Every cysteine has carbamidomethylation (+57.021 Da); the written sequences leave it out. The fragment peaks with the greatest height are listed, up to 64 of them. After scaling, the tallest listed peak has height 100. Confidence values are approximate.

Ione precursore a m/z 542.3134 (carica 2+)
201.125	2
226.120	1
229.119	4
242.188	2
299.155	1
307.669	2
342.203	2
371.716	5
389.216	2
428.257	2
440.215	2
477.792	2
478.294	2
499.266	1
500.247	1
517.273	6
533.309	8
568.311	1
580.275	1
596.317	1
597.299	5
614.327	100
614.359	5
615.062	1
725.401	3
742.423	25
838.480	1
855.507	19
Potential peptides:
1) EVIKPQVDR 0.99
Chemical formula: C47H82N14O15
Theoretical neutral mass: 1082.6084 Da
Precursor mass error: +3.5 ppm
Cleavages seen: 6 of 8
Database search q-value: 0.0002
Neutral mass: 1082.612 Da
Order taken from the database: V7-R9
Peak labels: 201.125 = a2, 226.120 = int(PQ), 229.119 = b2, 242.188 = int(IK), 299.155 = y5-NH3 2+, 307.669 = y5 2+, 342.203 = b3, 371.716 = y6 2+, 389.216 = y3, 428.257 = y7 2+, 440.215 = int(PQVD), 477.792 = y8 2+, 478.294 = y8 2+ isotope, 499.266 = y4-H2O, 500.247 = y4-NH3, 517.273 = y4, 533.309 = precursor-H2O 2+, 596.317 = y5-H2O, 597.299 = y5-NH3, 614.327 = y5, 725.401 = y6-NH3, 742.423 = y6, 838.480 = y7-NH3, 855.507 = y7

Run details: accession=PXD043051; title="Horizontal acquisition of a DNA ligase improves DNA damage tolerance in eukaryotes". Species: Adineta vaga. Recorded for this sample: material: whole animal soluble protein extract. Enzyme: trypsin. The data come from timsTOF Pro.